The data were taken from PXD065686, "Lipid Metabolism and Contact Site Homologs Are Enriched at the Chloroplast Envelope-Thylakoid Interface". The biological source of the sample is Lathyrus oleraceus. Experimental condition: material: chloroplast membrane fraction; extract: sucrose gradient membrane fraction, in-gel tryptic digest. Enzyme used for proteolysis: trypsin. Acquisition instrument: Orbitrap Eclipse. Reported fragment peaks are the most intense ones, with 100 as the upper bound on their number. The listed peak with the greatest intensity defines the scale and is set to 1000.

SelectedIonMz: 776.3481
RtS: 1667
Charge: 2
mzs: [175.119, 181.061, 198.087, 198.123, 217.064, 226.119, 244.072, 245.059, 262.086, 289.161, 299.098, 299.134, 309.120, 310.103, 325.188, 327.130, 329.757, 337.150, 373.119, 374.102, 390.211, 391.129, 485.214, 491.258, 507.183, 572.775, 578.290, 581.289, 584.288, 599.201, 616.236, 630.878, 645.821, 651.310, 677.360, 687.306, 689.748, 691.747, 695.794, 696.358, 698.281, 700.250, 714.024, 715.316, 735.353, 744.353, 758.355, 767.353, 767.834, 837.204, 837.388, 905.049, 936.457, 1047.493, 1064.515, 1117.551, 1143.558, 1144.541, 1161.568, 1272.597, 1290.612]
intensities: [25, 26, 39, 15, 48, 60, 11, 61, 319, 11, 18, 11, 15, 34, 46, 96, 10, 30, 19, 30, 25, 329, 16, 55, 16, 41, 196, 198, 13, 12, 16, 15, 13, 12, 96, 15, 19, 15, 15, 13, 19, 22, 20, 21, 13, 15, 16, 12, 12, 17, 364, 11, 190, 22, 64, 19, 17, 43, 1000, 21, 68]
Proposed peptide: M(+15.99)NEPQVC(+57.02)VSTTNR (prob. 0.99)
PTMs: oxidation on M1 and carbamidomethylation on C7
Monoisotopic mass: 1550.6817 Da
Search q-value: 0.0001
From protein: 3-isopropylmalate dehydratase large subunit (KIW84_063459, A0A9D4W7R0)
Location: 459-471
Matched peaks: y10 1161.568, y7 837.388, b3 391.129, b2 262.086, y10++ 581.289, y5 578.290, y8 936.457, y6 677.360, b3-CH4SO 327.130, y11 1290.612, y9 1064.515, b2-NH3 245.059, internal PQ 226.119, y4 491.258, internal PQV 325.188, y10-NH3 1144.541, y10-NH3++ 572.775, b2-CH4SO 198.087, b3-NH3 374.102, y3 390.211, y1 175.119, y9-NH3 1047.493, y11-H2O 1272.597, b3-H2O 373.119, b6-NH3 698.281, y10-H2O 1143.558, b5 616.236, prec-CH4SO++ 744.353, internal PQ-CO 198.123, internal PQVC(+57.02)V 584.288, b6-CH4SO 651.310, prec-NH3++ 767.834, y2 289.161, b2-H2O 244.072